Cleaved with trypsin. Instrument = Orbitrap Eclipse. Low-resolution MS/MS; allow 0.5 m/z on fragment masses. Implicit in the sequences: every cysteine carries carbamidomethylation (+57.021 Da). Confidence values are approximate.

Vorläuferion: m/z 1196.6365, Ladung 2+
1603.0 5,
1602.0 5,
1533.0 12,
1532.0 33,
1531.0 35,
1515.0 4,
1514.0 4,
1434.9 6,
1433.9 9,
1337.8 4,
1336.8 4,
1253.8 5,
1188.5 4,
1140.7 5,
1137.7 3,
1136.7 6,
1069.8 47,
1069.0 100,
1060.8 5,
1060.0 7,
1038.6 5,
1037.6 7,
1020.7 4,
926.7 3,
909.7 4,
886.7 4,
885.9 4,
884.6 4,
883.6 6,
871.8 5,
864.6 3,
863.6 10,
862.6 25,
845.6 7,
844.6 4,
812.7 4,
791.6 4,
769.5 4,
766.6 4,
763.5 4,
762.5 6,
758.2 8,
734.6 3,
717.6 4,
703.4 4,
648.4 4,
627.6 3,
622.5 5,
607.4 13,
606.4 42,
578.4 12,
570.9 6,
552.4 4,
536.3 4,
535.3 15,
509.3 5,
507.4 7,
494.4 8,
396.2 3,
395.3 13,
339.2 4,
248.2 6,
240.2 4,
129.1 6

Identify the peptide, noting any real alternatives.
1) KQPPSGPVAPPPNEINFQVFTK (very strong)

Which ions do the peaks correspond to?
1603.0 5 y14 13C,
1602.0 5 y14,
1533.0 12 n/a,
1532.0 33 y13 13C,
1531.0 35 y13,
1515.0 4 y13-NH3 13C,
1514.0 4 y13-NH3,
1434.9 6 y12 13C,
1433.9 9 y12,
1337.8 4 y11 13C,
1336.8 4 y11,
1253.8 5 n/a,
1188.5 4 n/a,
1140.7 5 n/a,
1137.7 3 b12-NH3 13C,
1136.7 6 b12-NH3,
1069.8 47 n/a,
1069.0 100 y20 2+,
1060.8 5 n/a,
1060.0 7 n/a,
1038.6 5 n/a,
1037.6 7 n/a,
1020.7 4 n/a,
926.7 3 n/a,
909.7 4 n/a,
886.7 4 n/a,
885.9 4 n/a,
884.6 4 y7 13C,
883.6 6 y7,
871.8 5 n/a,
864.6 3 n/a,
863.6 10 b9 13C,
862.6 25 b9,
845.6 7 b9-NH3,
844.6 4 b9-H2O,
812.7 4 n/a,
791.6 4 b8,
769.5 4 y6,
766.6 4 n/a,
763.5 4 n/a,
762.5 6 n/a,
758.2 8 n/a,
734.6 3 n/a,
717.6 4 y12 2+,
703.4 4 n/a,
648.4 4 n/a,
627.6 3 n/a,
622.5 5 y5,
607.4 13 n/a,
606.4 42 n/a,
578.4 12 b6-NH3,
570.9 6 n/a,
552.4 4 n/a,
536.3 4 n/a,
535.3 15 n/a,
509.3 5 n/a,
507.4 7 n/a,
494.4 8 y4,
396.2 3 y3 13C,
395.3 13 y3,
339.2 4 n/a,
248.2 6 y2,
240.2 4 b2-NH3,
129.1 6 y1-H2O

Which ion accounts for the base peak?
Assignment for m/z 1069.0: y20 2+, i.e. the last 20 residues (PPSGPVAPPPNEINFQVFTK), charge 2+.